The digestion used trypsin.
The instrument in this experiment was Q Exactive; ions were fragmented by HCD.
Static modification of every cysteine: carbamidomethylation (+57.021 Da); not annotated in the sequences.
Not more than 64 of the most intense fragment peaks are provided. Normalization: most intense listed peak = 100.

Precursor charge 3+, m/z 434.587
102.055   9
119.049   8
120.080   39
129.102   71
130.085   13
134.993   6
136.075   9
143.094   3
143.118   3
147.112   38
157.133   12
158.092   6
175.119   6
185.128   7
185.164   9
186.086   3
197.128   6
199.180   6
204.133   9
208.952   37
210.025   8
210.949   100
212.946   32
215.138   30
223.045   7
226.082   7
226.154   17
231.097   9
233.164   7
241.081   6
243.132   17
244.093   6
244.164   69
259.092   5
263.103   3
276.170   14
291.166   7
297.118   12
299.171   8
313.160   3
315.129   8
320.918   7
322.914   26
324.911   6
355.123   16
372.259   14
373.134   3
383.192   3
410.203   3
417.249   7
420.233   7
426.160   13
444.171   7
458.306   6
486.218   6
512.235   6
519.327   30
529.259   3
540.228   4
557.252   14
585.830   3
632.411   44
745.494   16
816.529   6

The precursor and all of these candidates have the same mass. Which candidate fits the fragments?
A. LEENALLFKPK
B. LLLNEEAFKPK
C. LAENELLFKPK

A
b and y ions matched: 10 for A, 4 for B and 8 for C.

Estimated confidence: 99%
Peak annotations:
147.112: y1+
244.164: y2+
372.259: y3+
519.327: y4+
632.411: y5+
745.494: y6+
816.529: y7+
243.132: b2+
486.218: b4+
557.252: b5+
129.102: y1-H2O+
130.085: y1-NH3+
226.154: y2-H2O+
585.830: y10-H2O++
540.228: b5-NH3+
215.138: a2+
529.259: a5+
297.118: internal-ENA-H2O
299.171: internal-NAL
315.129: internal-ENA
355.123: internal-EEN-H2O
373.134: internal-EEN
444.171: internal-EENA
102.055: imm. E
120.080: imm. F